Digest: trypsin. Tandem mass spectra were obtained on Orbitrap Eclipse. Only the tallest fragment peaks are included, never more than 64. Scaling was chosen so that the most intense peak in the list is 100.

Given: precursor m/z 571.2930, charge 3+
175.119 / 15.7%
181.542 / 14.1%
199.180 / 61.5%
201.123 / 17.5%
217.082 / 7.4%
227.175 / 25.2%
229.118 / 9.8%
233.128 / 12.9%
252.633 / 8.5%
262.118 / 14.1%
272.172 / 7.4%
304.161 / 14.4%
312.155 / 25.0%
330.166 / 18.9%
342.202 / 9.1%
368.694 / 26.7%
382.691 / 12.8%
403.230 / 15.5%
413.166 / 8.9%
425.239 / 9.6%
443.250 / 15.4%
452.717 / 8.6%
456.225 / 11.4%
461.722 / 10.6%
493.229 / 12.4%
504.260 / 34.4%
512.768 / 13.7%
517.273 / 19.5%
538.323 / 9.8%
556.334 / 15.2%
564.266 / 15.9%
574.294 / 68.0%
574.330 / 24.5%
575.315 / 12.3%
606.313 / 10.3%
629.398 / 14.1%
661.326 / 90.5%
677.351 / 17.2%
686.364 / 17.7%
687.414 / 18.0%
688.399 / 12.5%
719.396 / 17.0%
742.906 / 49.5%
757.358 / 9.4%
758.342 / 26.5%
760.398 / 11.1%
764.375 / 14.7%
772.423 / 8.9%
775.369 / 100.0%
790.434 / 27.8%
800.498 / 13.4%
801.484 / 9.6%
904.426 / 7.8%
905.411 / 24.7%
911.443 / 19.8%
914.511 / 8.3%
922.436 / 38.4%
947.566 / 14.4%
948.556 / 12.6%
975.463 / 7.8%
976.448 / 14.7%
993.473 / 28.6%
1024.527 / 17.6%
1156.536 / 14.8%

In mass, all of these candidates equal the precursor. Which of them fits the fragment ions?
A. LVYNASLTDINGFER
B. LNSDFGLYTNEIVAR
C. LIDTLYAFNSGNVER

Candidate C: LIDTLYAFNSGNVER. Matched b and y ions by option: 2 for A, 1 for B and 17 for C.

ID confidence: 99%
Annotation: y1 175.119, y2 304.161, y3 403.230, y4 517.273, y5 574.294, y6 661.326, y7 775.369, y8 922.436, y8 2+ 461.722, y9 993.473, y10 1156.536, b2 227.175, b3 342.202, b4 443.250, b5 556.334, b6 719.396, b7 790.434, y7-H2O 757.358, y7-NH3 758.342, y8-H2O 904.426, y8-NH3 905.411, y8-H2O 2+ 452.717, y9-H2O 975.463, y9-NH3 976.448, b4-H2O 425.239, b5-H2O 538.323, b7-H2O 772.423, a2 199.180, int. ID-CO 201.123, int. DT 217.082, int. ID 229.118, int. FN 262.118, int. IDT-H2O 312.155, int. IDT 330.166, int. DTLY 493.229